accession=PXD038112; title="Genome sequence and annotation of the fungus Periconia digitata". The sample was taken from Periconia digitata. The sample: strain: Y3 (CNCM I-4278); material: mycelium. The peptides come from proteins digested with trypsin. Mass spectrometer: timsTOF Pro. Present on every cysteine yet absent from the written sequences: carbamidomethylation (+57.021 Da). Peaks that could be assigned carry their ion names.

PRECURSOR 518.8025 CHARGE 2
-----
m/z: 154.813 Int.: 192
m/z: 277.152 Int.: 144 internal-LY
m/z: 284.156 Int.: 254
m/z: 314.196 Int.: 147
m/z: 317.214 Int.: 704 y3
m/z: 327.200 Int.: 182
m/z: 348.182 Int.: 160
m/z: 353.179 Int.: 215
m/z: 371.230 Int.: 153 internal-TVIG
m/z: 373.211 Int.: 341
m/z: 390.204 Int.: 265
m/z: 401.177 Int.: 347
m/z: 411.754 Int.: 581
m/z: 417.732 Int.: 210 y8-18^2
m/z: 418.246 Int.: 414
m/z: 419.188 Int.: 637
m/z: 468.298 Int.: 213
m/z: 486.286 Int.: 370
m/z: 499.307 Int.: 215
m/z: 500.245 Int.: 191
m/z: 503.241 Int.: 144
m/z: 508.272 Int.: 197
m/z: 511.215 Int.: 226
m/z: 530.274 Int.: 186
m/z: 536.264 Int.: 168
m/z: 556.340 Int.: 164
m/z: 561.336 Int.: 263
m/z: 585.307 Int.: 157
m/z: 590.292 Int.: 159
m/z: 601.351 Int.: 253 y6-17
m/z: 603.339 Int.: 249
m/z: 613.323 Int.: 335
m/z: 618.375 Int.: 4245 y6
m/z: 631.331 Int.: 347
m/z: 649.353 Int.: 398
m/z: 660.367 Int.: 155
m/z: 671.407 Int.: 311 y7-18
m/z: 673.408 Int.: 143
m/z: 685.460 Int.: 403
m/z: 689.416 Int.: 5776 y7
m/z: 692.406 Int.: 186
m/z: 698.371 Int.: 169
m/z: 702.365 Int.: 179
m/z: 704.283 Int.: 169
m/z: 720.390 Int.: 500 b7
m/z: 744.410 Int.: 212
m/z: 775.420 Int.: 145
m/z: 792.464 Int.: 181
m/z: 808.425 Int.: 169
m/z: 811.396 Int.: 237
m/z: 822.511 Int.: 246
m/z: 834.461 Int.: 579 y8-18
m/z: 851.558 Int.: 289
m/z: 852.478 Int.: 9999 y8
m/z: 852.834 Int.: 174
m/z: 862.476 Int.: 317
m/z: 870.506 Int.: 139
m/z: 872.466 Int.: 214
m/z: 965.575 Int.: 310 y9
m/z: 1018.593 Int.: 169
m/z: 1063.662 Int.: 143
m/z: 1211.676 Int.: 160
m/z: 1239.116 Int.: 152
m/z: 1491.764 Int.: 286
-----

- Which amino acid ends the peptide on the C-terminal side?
  Lysine (K).

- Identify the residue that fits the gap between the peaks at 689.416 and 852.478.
  The gap comes to 163.062. The residue that fits is tyrosine (Y), residue mass 163.063.

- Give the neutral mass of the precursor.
  1035.590 Da, i.e. (m/z − 1.00728) × 2.

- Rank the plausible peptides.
  ALYATTVIGK - 99%

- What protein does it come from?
  Carboxylic ester hydrolase (PDIGIT_LOCUS4806, A0A9W4XHF3), residues 162 to 171.